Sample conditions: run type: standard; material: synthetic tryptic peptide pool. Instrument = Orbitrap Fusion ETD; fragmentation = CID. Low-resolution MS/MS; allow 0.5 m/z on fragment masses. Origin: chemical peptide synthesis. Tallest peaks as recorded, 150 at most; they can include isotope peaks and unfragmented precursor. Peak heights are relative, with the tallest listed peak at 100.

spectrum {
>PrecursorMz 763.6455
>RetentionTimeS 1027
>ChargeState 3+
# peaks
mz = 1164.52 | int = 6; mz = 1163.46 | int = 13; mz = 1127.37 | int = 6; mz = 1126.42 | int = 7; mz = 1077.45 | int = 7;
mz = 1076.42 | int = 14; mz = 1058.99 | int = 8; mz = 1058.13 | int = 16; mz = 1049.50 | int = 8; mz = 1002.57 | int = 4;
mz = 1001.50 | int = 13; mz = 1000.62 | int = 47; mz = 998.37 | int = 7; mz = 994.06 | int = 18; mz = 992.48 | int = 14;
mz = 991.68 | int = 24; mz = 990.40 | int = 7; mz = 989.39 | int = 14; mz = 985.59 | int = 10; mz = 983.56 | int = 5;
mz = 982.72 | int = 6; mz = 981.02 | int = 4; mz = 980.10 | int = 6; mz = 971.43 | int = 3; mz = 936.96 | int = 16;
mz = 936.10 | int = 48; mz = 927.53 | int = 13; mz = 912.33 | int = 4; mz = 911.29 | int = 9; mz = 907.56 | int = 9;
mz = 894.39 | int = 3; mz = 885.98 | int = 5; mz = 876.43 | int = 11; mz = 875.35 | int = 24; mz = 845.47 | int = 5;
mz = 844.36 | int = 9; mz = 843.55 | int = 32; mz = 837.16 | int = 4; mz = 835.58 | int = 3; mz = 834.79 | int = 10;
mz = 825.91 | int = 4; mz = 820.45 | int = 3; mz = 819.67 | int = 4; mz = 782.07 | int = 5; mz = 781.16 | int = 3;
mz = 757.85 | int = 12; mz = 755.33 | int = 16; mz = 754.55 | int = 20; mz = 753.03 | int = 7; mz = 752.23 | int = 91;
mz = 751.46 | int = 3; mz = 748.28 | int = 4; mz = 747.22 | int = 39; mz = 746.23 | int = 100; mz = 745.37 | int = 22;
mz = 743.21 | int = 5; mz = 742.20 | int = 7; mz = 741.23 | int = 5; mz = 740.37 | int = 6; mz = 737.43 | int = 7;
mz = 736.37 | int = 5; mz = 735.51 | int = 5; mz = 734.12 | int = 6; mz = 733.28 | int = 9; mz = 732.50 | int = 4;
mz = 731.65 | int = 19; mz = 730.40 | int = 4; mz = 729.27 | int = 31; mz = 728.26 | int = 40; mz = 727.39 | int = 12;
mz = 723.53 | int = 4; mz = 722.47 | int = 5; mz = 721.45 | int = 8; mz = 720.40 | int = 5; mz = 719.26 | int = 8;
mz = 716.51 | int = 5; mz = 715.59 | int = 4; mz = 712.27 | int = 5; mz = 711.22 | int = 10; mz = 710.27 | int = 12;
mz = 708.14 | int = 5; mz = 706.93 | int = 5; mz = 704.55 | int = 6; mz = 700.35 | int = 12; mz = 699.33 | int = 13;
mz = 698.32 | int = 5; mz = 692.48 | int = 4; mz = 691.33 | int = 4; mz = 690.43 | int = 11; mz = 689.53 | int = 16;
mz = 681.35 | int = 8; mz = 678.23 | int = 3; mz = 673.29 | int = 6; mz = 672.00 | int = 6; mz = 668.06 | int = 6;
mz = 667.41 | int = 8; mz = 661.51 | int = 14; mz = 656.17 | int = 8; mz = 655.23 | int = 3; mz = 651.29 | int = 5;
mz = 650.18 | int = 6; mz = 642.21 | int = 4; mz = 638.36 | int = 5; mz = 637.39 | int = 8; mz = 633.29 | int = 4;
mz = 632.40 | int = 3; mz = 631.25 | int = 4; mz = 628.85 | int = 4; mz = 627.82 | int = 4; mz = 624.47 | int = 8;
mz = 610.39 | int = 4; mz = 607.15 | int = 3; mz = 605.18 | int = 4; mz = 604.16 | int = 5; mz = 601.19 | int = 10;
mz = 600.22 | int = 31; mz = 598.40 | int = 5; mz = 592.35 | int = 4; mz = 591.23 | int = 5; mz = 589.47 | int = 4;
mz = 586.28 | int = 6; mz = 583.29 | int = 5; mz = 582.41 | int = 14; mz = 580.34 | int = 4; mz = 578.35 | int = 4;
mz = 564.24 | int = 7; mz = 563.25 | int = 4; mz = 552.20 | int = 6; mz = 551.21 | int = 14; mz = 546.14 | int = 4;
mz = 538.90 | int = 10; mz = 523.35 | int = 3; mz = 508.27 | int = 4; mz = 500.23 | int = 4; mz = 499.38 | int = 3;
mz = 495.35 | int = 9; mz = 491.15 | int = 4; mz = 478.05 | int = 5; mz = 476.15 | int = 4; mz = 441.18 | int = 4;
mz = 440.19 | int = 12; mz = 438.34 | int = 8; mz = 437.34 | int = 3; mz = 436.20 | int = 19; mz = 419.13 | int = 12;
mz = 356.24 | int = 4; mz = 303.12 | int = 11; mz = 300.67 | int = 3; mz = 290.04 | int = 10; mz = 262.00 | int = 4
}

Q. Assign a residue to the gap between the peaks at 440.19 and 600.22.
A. The gap equals 160.03 and corresponds to cysteine (C) with carbamidomethylation, which has a residue mass of 160.03.

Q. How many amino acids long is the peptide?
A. Peptide length = 18 residues.

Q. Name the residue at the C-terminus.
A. R = arginine.

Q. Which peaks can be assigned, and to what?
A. y2 +QR at 303.12 | y3 +H at 440.19 | y4 +C(cam) at 600.22 | y5 +Q at 728.26 | y6 +F at 875.35 | y7 +N at 989.39 | y7^2 at 495.35 | y8 +S at 1076.42 | y8^2 at 538.90 | y9 +S at 1163.46 | y9^2 at 582.41 | y13^2 at 843.55 | y14^2 +K at 907.56 | y15^2 +G at 936.10 | y15^3 at 624.47 | b3 +EEC(cam) at 419.13 | b4 +G at 476.15 | b5 +K at 604.16 | b7 +C(cam)F at 911.29 | b8 +S at 998.37 | b9 +Q at 1126.42 | b16^2 at 994.06 | b17^2 +Q at 1058.13 | y5-H2O at 710.27 | b6-H2O at 746.23 | parent-H2O^3 at 757.85 | y3+i at 441.18 | y4+i at 601.19 | b6-H2O+i at 747.22 | y6+i at 876.43 | b7+i at 912.33 | y7+i at 990.40 | y8+i at 1077.45 | b9+i at 1127.37 | y9+i at 1164.52

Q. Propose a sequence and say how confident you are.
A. EEC(cam)GKC(cam)FSQSSNFQC(cam)HQR (secure, 98%)

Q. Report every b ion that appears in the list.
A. b3, b4, b5, b7, b8, b9, b16 and b17.

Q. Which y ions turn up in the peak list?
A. y2, y3, y4, y5, y6, y7, y8, y9, y13, y14 and y15.

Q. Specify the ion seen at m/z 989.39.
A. The ion at m/z 989.39 is y7, corresponding to the last 7 residues (NFQCHQR), charge 1+.